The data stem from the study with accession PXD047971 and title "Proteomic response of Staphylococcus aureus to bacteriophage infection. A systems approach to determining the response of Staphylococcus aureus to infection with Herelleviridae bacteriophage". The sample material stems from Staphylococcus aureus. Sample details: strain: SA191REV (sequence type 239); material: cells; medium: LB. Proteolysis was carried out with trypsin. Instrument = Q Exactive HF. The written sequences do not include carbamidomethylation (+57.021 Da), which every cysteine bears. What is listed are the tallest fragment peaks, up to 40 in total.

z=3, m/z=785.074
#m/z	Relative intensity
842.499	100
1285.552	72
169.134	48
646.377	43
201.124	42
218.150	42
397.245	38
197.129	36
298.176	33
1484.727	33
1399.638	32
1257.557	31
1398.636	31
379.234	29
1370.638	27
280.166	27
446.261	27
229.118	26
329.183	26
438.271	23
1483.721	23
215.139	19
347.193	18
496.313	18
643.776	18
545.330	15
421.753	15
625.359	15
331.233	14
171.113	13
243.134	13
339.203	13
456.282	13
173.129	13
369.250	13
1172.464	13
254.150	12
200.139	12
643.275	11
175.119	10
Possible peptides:
1. IGMTQVFGENGELIPVTVVEAK, carrying a sodium ion in place of a proton (+21.982 Da) at an undetermined site	0.40
Labelled peaks: int. PV-CO 169.134; b2 171.113; int. PV 197.129; y2-H2O 200.139; y2-NH3 201.124; int. EL-CO 215.139; y2 218.150; int. VE 229.118; int. EL 243.134; int. PVT-H2O 280.166; int. PVT 298.176; y3-H2O 329.183; y3 347.193; int. PVTV 397.245; y8 2+ 421.753; y4 446.261; int. PVTVV 496.313; y5 545.330; int. PVTVVE 625.359; y6 646.377; y8 842.499; a12 1257.557; b12 1285.552; a13 1370.638; b13 1398.636; b13 isotope 1399.638